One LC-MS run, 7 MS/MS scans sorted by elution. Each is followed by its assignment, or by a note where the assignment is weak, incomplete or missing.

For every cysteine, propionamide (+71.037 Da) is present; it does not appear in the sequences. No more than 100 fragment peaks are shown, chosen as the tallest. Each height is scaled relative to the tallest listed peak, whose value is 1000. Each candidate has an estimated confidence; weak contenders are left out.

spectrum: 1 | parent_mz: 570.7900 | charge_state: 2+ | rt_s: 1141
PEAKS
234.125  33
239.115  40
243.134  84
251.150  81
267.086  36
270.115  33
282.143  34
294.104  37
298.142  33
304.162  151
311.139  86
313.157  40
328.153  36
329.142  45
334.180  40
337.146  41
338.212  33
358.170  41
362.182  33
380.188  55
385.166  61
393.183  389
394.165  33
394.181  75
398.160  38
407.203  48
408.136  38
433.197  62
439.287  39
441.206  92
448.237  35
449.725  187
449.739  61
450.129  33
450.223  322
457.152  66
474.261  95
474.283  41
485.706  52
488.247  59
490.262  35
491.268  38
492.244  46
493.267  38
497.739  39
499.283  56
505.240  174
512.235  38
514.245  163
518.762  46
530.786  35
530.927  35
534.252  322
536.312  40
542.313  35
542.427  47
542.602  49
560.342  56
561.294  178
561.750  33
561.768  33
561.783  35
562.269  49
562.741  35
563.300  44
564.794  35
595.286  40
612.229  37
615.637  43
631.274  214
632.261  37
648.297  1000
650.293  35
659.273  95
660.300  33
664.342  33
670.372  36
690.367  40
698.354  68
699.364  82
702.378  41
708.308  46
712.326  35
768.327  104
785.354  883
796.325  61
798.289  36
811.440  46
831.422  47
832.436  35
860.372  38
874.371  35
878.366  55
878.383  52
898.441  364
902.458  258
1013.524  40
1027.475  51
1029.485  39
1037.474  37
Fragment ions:
304.16 y2
534.25 y4
648.30 y5
785.35 y6
393.18 y6^2
898.44 y7
449.73 y7^2
1027.48 y8
514.25 y8^2
243.13 b2
631.27 y5-17
768.33 y6-17
441.21 y7-17^2
505.24 y8-18^2
338.21 b3-18
690.37 b6-18
561.78 precursor-18^2
562.27 precursor-17^2
251.15 int. IH
Interpretation: LEIHNTEER
Chance of being right: 99%
Precursor error: +7.3 ppm
Observed mass: 1139.565 Da
Peptide ends: one end was not made by the enzyme

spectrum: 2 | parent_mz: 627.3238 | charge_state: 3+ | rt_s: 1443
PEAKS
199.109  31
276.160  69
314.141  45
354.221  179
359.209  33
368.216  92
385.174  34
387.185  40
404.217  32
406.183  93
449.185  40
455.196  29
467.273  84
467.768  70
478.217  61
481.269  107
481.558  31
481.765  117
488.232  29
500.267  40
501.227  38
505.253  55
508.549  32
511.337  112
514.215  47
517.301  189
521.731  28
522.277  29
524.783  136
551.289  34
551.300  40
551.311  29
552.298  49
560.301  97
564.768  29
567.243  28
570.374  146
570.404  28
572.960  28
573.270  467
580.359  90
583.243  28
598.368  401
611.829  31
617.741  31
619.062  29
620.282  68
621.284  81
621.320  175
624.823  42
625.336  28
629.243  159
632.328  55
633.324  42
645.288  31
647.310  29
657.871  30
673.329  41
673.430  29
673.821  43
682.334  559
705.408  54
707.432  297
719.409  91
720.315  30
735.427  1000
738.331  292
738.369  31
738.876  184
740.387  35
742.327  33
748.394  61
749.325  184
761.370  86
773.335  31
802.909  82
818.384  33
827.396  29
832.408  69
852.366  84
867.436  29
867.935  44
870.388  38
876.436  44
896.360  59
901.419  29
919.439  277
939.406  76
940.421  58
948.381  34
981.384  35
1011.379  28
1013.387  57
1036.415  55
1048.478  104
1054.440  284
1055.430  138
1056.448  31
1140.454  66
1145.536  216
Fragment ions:
276.16 y2
404.22 y3
517.30 y4
632.33 y5
761.37 y6
832.41 y7
919.44 y8
1048.48 y9
1145.54 y10
573.27 y10^2
511.34 b4
598.37 b5
735.43 b6
368.22 b6^2
481.27 b8^2
524.78 b9^2
560.30 b10^2
624.82 b11^2
682.33 b12^2
738.88 b13^2
802.91 b14^2
867.44 b15^2
387.19 y3-17
580.36 b5-18
359.21 b6-18^2
551.29 b10-18^2
673.33 b12-18^2
673.82 b12-17^2
570.37 a5
707.43 a6
621.32 precursor-18^3
385.17 int. PESA
514.22 int. PESAE
629.24 int. PESAED
867.94 b15^2+i
Interpretation: RLIQSHPESAEDLQEK
Chance of being right: 99%
Precursor error: +3.2 ppm
Observed mass: 1878.950 Da
Peptide ends: one end was not made by the enzyme

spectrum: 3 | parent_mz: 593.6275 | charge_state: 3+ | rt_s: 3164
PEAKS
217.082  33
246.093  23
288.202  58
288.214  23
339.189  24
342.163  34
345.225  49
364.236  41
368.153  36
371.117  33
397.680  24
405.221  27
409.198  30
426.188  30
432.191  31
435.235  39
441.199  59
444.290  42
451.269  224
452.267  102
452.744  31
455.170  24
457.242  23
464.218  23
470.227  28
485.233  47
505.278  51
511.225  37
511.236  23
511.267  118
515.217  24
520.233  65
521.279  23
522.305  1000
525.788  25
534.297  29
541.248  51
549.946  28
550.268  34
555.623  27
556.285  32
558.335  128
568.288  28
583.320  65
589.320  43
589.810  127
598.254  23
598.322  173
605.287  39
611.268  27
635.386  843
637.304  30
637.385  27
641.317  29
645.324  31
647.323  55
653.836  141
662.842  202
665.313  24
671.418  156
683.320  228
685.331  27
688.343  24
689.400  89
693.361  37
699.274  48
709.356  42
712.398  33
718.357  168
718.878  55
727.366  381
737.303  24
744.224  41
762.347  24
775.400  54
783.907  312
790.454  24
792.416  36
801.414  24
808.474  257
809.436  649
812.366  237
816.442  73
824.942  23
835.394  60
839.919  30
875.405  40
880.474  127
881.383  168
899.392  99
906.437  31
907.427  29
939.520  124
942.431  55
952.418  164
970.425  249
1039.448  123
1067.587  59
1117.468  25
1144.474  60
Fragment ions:
288.20 y2
451.27 y3
522.31 y4
635.39 y5
809.44 y6
405.22 y6^2
880.47 y7
364.24 b3
511.27 b4
568.29 b5
683.32 b6
342.16 b6^2
812.37 b7
899.39 b8
970.43 b9
1144.47 b10
505.28 y4-17
792.42 y6-17
665.31 b6-18
397.68 b7-18^2
835.39 b8-64
881.38 b8-18
441.20 b8-18^2
906.44 b9-64
952.42 b9-18
942.43 a9
217.08 int. ES
246.09 int. AC
Interpretation: IHLM[+15.9949]GDESACIAYIR
Chance of being right: 99%
Precursor error: +6.5 ppm
Observed mass: 1777.861 Da
Peptide ends: one end was not made by the enzyme

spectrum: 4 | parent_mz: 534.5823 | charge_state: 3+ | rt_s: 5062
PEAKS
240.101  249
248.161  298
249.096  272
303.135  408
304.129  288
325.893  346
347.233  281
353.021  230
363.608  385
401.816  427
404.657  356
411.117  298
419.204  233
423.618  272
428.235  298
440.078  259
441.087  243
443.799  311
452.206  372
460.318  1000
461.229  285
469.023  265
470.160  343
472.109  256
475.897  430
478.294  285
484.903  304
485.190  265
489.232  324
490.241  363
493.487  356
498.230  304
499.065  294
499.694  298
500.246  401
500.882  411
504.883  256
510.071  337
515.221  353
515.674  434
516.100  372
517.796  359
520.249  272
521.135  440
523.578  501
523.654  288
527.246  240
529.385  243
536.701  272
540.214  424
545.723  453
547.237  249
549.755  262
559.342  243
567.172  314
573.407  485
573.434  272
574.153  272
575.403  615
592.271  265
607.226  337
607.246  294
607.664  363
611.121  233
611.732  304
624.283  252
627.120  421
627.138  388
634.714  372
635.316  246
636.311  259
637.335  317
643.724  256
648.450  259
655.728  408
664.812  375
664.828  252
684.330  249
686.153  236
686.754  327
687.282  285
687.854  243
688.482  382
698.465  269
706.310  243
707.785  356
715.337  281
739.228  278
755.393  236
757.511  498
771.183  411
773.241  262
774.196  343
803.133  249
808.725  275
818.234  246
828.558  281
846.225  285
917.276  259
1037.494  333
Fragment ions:
248.16 y2
347.23 y3
460.32 y4
573.41 y5
757.51 y7
828.56 y8
499.07 b4
627.12 b5
774.20 b6
Interpretation: NDSEQFAALLLVTK and an iron(III) ion in place of three protons (+52.911 Da), position not fixed by the fragments
Chance of being right: 40%
Observed mass: 1600.725 Da

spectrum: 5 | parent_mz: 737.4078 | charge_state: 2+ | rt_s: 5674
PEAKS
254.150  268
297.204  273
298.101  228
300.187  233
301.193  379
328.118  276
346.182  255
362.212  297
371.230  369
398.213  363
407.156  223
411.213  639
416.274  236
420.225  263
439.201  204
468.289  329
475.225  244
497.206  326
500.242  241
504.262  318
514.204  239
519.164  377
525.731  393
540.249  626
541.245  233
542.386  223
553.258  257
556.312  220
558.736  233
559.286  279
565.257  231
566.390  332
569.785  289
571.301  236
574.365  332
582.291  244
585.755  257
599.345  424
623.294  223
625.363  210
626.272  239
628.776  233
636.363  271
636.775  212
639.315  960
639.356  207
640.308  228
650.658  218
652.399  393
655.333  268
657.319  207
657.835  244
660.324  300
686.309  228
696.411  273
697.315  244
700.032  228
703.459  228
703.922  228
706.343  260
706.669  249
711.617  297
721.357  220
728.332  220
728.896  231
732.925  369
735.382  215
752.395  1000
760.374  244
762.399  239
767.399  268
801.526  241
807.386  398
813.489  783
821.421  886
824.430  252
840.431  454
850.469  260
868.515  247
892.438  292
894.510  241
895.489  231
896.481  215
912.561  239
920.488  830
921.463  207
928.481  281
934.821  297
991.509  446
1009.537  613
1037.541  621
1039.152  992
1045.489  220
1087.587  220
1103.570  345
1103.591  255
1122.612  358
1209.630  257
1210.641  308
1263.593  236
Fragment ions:
1103.57 y10
300.19 b3
371.23 b4
468.29 b5
652.40 b7
895.49 b9
1009.54 b10
1122.61 b11
1209.63 b12
991.51 b10-18
728.90 precursor-17^2
1210.64 b12+i
Interpretation: SVIAPLADQNISVF
Chance of being right: 75%
Observed mass: 1472.801 Da

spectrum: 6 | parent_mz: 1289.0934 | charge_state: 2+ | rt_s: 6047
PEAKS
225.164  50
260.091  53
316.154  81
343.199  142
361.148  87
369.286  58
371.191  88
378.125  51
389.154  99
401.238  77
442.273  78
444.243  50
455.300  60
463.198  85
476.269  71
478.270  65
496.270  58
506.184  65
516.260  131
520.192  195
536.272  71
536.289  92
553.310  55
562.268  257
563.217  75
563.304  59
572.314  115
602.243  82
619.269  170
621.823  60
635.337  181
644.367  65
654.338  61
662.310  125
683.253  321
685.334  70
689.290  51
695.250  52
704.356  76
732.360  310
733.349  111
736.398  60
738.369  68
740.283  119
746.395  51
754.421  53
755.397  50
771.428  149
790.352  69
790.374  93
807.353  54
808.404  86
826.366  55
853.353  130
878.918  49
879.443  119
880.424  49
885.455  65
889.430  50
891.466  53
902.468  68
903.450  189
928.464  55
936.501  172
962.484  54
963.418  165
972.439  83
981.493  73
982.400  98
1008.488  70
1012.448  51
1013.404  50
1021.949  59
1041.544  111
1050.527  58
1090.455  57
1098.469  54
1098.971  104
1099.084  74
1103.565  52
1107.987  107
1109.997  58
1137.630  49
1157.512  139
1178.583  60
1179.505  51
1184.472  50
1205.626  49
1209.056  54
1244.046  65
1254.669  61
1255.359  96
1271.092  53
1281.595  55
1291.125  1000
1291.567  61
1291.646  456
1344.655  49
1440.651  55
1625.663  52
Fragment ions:
536.27 y5
635.34 y6
736.40 y7
936.50 y9
389.15 b3
520.19 b4
683.25 b5
740.28 b6
853.35 b7
982.40 b8
361.15 a3
Interpretation: CDVMYGIEDTQDTVSLTVDGVVF
Chance of being right: 90%
Precursor error: +2.3 ppm
Observed mass: 2576.172 Da
Peptide ends: one end was not made by the enzyme

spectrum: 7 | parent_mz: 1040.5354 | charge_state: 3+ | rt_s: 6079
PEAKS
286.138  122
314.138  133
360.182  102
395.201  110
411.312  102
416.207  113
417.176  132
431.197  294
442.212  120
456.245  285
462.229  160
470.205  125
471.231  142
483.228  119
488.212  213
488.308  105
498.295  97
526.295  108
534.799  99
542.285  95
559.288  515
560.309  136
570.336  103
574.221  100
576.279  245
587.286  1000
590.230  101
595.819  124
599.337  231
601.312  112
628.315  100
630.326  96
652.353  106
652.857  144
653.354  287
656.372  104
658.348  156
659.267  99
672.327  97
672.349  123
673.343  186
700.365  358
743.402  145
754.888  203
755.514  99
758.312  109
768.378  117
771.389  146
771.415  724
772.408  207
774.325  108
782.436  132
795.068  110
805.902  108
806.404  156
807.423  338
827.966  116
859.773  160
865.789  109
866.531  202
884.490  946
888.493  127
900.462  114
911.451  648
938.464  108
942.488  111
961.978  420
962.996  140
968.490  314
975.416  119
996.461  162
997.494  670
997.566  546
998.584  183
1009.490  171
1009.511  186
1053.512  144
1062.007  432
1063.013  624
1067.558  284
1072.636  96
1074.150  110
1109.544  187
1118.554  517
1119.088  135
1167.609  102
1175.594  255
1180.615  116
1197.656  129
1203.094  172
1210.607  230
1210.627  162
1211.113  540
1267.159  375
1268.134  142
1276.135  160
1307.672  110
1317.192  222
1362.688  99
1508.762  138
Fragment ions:
653.35 y6
768.38 y7
968.49 y9
1067.56 y10
1508.76 y14
754.89 y14^2
911.45 y17^2
961.98 y18^2
997.49 y19^2
1062.01 y20^2
1118.55 y21^2
1210.61 y23^2
1267.16 y24^2
417.18 b4
488.21 b5
587.29 b6
700.37 b7
771.42 b8
884.49 b9
997.57 b10
1197.66 b12
1053.51 y20-17^2
1109.54 y21-18^2
1307.67 y25-18^2
470.21 b5-18
559.29 a6
286.14 int. GVE
442.21 int. PACV
628.32 int. PACVVS
1211.11 y23^2+i
Interpretation: MGVEAVIALLEATPDTPACVVSLN[+0.9840]GNHAVR
Chance of being right: 95%
Precursor error: +1.7 ppm
Observed mass: 3118.584 Da

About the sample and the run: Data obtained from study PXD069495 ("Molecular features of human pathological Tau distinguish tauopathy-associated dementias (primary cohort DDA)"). Organism of origin: Homo sapiens. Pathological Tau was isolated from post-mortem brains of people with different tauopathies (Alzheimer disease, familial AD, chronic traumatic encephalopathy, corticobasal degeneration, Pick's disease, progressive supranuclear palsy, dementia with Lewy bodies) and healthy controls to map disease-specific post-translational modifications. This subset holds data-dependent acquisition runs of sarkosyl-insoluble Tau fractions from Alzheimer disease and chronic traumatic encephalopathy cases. Experimental condition: material: cerebral cortex; clinical group: chronic traumatic encephalopathy; extract: sarkosyl-insoluble fraction. The proteins had been digested by trypsin. Spectra were acquired on timsTOF Pro.